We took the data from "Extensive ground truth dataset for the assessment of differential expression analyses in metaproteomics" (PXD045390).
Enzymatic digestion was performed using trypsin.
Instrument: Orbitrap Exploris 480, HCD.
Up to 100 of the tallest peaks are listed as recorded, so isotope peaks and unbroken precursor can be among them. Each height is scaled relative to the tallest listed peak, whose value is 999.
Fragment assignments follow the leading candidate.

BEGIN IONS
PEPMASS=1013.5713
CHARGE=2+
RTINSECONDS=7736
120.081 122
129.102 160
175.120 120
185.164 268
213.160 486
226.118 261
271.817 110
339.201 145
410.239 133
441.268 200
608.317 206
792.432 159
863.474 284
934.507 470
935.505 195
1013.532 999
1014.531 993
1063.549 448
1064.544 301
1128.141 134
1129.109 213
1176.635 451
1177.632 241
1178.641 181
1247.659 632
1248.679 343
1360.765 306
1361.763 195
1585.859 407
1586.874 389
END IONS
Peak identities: 120.08 [immonium F] | 175.12 [y1] | 185.16 [a2] | 213.16 [b2] | 226.12 [internal PQ] | 339.20 [internal PQL] | 410.24 [internal PQLA] | 441.27 [b4] | 608.32 [y6] | 792.43 [y8] | 863.47 [y9] | 934.51 [y10] | 935.51 [y10 M+1] | 1063.55 [y11] | 1064.54 [y11 M+1] | 1176.64 [y12] | 1177.63 [y12 M+1] | 1178.64 [y12 M+2] | 1247.66 [y13] | 1360.77 [y14] | 1361.76 [y14 M+1] | 1585.86 [y16] | 1586.87 [y16 M+1]
Ranking:
- VLLDPQLALEAAALSAGAFR, 0.99
Modifications: none
Monoisotopic mass: 2025.1259 Da
Error: +1.1 ppm
Intensity explained: 69%
Backbone bonds with an ion: 11 of 19
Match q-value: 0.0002